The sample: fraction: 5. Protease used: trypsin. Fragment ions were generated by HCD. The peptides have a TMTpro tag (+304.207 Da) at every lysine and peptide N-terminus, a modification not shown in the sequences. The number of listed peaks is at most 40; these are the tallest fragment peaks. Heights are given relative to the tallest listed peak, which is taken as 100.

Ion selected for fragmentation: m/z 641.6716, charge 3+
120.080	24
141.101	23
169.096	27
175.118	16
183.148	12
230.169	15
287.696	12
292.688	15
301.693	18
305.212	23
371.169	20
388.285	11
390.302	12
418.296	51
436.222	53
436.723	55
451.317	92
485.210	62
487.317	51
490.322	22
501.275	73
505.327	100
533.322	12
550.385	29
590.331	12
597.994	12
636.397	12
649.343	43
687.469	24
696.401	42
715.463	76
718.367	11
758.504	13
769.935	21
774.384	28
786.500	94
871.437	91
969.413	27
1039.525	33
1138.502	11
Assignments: {"y1": 175.118, "y5": 501.275, "y9": 969.413, "y9²⁺": 485.210, "b1": 418.296, "b2": 505.327, "b4": 715.463, "b5": 786.500, "y8-H3PO4": 774.384, "y9-H3PO4": 871.437, "y9-H3PO4²⁺": 436.222, "y11-H3PO4": 1039.525, "b2-H2O": 487.317, "a1": 390.302, "a4": 687.469, "a5": 758.504, "internal AP-CO": 141.101, "internal AP": 169.096, "imm(F)": 120.080, "intact tag": 305.212, "y9-H3PO4²⁺+i": 436.723}
Best candidate: LSPIAPAPGFS[+79.9663]PSAAR - confident, 98%
Modifications: phosphorylation on S11 | Calculated monoisotopic mass: 1921.9988 Da | Mass error: -3.0 ppm | Bonds covered: 7 of 15 | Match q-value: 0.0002 | Observed mass: 1921.993 Da